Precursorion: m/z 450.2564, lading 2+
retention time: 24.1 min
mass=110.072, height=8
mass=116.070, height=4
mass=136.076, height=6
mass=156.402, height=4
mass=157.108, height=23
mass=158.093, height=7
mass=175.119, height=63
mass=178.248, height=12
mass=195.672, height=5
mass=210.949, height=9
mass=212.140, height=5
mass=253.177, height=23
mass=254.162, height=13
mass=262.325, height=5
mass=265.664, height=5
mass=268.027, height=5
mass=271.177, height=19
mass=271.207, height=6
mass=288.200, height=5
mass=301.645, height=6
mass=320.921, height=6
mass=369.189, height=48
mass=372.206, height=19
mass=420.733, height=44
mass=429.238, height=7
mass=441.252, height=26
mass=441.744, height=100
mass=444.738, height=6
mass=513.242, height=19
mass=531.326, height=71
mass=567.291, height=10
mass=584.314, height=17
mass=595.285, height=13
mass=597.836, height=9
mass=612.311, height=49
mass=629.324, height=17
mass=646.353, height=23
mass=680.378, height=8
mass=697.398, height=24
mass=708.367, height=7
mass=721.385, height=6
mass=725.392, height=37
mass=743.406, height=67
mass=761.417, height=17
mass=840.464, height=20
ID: RPN[+0.9840]GSIVR
Estimated probability: 70%
Runners-up: RPN[+0.9840]GSVIR (prob. 30%)
Two adjacent residues could be the other way round.
Precursor neutral mass: 898.498 Da
Ions assigned, assuming the first:
441.74 → precursor-NH3++
531.33 → y5
743.41 → y7
175.12 → y1
369.19 → b3
725.39 → b7
441.25 → precursor-H2O++
697.40 → a7
157.11 → y1-H2O
646.35 → y6
513.24 → b5
372.21 → y7++
629.32 → y6-NH3
254.16 → b2
158.09 → y1-NH3
708.37 → b7-NH3

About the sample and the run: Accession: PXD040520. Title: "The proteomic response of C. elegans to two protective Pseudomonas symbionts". The biological material was derived from Caenorhabditis elegans. Experimental condition: material: whole body; genotype: wild type; treatment: Escherichia coli OP50 (control); time: 12 h post L4 (young adult); medium: peptone-free medium plates. Digested with trypsin. Fragment spectra were generated by HCD and measured on Orbitrap Fusion Lumos.